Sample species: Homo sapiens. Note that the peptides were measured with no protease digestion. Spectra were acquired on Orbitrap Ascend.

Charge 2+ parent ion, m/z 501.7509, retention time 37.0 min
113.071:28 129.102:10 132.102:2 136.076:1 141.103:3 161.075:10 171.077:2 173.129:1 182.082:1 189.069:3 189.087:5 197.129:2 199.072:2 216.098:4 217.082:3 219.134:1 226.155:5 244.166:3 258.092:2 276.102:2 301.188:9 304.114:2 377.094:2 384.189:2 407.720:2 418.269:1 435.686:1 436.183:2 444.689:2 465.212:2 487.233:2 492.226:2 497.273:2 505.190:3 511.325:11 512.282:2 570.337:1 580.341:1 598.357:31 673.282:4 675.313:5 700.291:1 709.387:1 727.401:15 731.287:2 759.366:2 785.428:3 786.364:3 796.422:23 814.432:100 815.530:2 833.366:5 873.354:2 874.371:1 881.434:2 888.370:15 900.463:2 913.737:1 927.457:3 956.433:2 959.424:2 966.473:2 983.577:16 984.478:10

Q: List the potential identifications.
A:
  GMSESPIGPK (confident)

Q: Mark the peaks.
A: y1-H2O at 129.102, a2 at 161.075, b2 at 189.069, int. SE-CO at 189.087, int. SE-H2O at 199.072, int. SE at 217.082, y2-H2O at 226.155, y2 at 244.166, b3-H2O at 258.092, b3 at 276.102, y3 at 301.188, int. SES at 304.114, y8(2+) at 407.720, y5 at 511.325, y6-H2O at 580.341, y6 at 598.357, y7-H2O at 709.387, y7 at 727.401, y8-H2O at 796.422, y8 at 814.432, y9-H2O at 927.457

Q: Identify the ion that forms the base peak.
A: m/z 814.432 is y8: the last 8 residues (SESPIGPK), charge 1+.

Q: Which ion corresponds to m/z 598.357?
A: m/z 598.357 is y6: the last 6 residues (SPIGPK), charge 1+.

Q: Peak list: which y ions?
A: y2, y3, y5, y6, y7 and y8.

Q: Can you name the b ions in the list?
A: b2 and b3.